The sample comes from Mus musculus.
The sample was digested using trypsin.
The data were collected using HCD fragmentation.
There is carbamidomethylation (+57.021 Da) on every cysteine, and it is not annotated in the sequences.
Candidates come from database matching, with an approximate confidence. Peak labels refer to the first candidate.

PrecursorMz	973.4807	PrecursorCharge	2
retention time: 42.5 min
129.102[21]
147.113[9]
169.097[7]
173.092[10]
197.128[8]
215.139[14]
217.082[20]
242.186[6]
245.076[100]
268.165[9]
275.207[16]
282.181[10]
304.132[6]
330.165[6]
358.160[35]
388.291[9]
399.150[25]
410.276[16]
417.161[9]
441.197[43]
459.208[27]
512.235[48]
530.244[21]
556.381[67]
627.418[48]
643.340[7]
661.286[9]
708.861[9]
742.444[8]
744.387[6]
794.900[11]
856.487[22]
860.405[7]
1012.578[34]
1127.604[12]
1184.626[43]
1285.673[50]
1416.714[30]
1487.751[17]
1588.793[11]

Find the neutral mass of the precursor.
Evaluating 2 × (m/z − 1.00728) gives 1944.947 Da.

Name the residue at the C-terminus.
It is lysine (K).

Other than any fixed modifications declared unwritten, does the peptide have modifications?
The answer is no.

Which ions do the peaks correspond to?
- 245.076: b2
- 556.381: y5
- 1285.673: y13
- 627.418: y6
- 512.235: b5-H2O
- 1184.626: y12
- 441.197: b4-H2O
- 358.160: b3
- 1012.578: y10
- 1416.714: y14
- 459.208: b4
- 856.487: y8
- 129.102: y1-H2O
- 530.244: b5
- 217.082: a2
- 1487.751: y15
- 410.276: internal PALK
- 275.207: y2
- 215.139: internal IT
- 1127.604: y11
- 794.900: y16^2
- 1588.793: y16
- 282.181: internal PAL
- 173.092: internal TA
- 147.113: y1
- 708.861: y14^2
- 661.286: b6
- 388.291: y3
- 742.444: y7
- 197.128: internal IT-H2O
- 643.340: y13^2
- 169.097: internal AP
- 242.186: internal LK
- 330.165: a3
- 304.132: internal TAM

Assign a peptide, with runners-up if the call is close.
#1 DEITAMTGDGVNDAPALKK (99%)

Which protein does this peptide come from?
Sarcoplasmic/endoplasmic reticulum calcium ATPase 1 (Atp2a1, Q8R429), residues 695 to 713; the same sequence is also encoded elsewhere (other genes: 1).

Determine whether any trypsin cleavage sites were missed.
Yes, 1; the enzyme did not cut after K18.

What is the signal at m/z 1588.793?
You are looking at y16 at m/z 1588.793, which corresponds to the last 16 residues (TAMTGDGVNDAPALKK), charge 1+.

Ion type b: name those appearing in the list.
b2, b3, b4, b5 and b6.